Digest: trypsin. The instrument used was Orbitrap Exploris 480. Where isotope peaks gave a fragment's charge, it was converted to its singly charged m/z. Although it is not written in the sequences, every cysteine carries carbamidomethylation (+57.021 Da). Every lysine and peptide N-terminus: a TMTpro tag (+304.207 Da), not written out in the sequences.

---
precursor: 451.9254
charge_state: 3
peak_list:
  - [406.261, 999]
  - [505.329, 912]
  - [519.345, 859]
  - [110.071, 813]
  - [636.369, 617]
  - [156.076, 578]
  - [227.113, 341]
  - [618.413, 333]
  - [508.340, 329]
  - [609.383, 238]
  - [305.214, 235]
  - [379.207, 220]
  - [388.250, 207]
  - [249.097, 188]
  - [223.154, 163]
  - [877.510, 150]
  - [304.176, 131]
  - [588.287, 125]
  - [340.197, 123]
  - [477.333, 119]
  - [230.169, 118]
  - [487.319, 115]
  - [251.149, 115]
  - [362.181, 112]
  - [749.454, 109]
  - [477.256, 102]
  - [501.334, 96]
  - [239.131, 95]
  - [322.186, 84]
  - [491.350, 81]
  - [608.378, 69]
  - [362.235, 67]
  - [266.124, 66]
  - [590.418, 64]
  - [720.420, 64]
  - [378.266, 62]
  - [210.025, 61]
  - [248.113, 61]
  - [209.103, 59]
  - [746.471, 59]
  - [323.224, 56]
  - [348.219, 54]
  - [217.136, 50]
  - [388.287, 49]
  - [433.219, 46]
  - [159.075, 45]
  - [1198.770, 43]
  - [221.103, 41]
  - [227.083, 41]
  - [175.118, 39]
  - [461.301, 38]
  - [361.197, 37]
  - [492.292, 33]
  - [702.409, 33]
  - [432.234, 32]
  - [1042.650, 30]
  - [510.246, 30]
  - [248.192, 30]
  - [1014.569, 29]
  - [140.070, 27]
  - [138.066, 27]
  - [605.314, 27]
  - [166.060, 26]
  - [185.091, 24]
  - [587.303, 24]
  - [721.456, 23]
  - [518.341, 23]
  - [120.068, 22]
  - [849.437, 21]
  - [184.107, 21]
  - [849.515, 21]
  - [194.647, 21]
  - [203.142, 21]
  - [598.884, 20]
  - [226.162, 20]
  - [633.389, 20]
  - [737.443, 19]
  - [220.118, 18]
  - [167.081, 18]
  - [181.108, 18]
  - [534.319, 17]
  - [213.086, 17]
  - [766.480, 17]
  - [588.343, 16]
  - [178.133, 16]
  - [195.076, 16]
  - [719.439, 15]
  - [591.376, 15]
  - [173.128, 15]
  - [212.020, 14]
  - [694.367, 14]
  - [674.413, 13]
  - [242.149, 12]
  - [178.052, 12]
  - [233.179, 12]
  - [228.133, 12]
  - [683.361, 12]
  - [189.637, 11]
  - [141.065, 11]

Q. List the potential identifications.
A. TVMLQHIAH, probability 99%

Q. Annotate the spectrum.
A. imm H = 110.071 | y1-H2O = 138.066 | y1 = 156.076 | y2-H2O = 209.103 | internal HI-CO = 223.154 | y2 = 227.113 | y4^2+ = 239.131 | internal LQ = 242.149 | internal HI = 251.149 | internal QH = 266.124 | cleaved tag = 305.214 | y3-H2O = 322.186 | y3 = 340.197 | a1 = 378.266 | internal LQH = 379.207 | b1 = 406.261 | y4 = 477.256 | a2 = 477.333 | b2-H2O = 487.319 | internal LQHI = 492.292 | b2 = 505.329 | internal MLQH = 510.246 | y5-NH3 = 588.287 | y5 = 605.314 | a3 = 608.378 | b3 = 636.369 | a4 = 721.456 | b4 = 749.454 | y7 = 849.437 | a5 = 849.515 | b5 = 877.510 | b6 = 1014.569

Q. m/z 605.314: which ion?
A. Assignment for m/z 605.314: y5, i.e. the last 5 residues (QHIAH), charge 1+.

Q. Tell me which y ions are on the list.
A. y1, y2, y3, y4, y5 and y7.

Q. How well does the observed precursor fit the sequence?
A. The calculated m/z is 451.9259, so the error is -1.2 ppm.

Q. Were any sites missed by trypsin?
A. The peptide contains none.